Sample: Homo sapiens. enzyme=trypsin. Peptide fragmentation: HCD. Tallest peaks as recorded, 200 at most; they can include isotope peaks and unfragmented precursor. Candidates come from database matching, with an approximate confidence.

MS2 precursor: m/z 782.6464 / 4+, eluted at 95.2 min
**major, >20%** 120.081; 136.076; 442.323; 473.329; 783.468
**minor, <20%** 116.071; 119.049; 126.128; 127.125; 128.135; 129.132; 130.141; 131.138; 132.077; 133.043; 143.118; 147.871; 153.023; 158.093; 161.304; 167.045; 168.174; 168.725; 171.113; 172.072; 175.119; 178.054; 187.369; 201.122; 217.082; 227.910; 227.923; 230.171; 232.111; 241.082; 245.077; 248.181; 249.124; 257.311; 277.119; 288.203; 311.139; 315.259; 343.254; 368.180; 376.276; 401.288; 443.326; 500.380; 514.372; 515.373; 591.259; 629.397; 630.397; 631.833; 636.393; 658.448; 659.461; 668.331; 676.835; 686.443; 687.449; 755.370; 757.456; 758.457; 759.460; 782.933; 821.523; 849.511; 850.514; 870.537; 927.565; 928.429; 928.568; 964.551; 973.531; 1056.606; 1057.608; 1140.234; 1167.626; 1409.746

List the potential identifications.
(+229.16)-IVPFYNGGNC(+57.02)VTDEFEEGIQDIILR
Assignment confidence: 99%

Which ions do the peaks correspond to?
136.08: imm(Y), 120.08: imm(F), 442.32: b2, 686.44: b4, 230.17: whole tag, 127.13: tag reporter, 129.13: tag reporter, 175.12: y1, 343.25: b1, 757.46: y6, 131.14: tag reporter, 128.14: tag reporter, 130.14: tag reporter, 687.45: b4 13C, 927.57: y8, 514.37: y4, 443.33: b2 13C, 126.13: tag reporter, 849.51: b5, 629.40: y5, 217.08: int(TD), 658.45: a4, 515.37: y4 13C, 758.46: y6 13C, 928.57: y8 13C, 1056.61: y9, 277.12: int(EF), 288.20: y2, 401.29: y3, 245.08: int(DE), 1057.61: y9 13C, 870.54: y7, 850.51: b5 13C, 143.12: int(GI-CO), 311.14: int(FY), 315.26: a1, 249.12: int(EF-CO), 133.04: imm(C(cam)), 630.40: y5 13C, 172.07: int(NG), 759.46: y6 13C2, 201.12: int(VT), 171.11: int(GI), 158.09: y1-NH3

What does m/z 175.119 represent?
The ion y1 accounts for m/z 175.119: the last residue (R), charge 1+.

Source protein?
BAG family molecular chaperone regulator 5 (BAG5, Q9UL15), residues 109 to 133.

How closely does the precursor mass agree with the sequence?
Calculation gives m/z 782.6456, hence an error of +1.0 ppm.